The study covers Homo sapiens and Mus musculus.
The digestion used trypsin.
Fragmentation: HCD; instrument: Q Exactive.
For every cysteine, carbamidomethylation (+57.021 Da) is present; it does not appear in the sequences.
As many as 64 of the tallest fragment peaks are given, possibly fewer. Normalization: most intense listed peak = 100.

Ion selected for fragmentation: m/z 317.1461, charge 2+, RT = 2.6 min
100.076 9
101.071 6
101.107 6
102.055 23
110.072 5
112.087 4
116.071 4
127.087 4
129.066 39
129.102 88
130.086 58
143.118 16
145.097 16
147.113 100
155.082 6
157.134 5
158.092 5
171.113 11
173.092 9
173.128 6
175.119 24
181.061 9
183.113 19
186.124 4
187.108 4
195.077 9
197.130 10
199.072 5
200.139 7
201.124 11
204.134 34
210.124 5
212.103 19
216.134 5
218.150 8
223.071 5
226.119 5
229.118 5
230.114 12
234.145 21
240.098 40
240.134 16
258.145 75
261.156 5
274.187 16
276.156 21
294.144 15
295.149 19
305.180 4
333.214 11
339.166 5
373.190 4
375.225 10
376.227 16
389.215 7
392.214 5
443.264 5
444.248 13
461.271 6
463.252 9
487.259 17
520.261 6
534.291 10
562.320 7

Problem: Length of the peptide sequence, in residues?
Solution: Number of residues: 7.

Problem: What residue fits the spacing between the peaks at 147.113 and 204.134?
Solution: Peak-to-peak difference 57.021; matches glycine (G), residue mass 57.021.

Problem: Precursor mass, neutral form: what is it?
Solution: By the relation M = (m/z − 1.00728) × 2, M is 632.278 Da.

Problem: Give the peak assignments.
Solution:
m/z 147.113: y1
m/z 204.134: y2
m/z 261.156: y3
m/z 389.215: y5
m/z 129.102: y1-H2O
m/z 130.086: y1-NH3
m/z 186.124: y2-H2O
m/z 187.108: y2-NH3
m/z 102.055: a1
m/z 101.107: immonium K

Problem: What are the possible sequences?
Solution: (ac)-SDAGGGK
Certainty: confident, 98%
Runners-up: nothing close

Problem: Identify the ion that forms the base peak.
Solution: What appears at m/z 147.113 is y1, namely the last residue (K), charge 1+.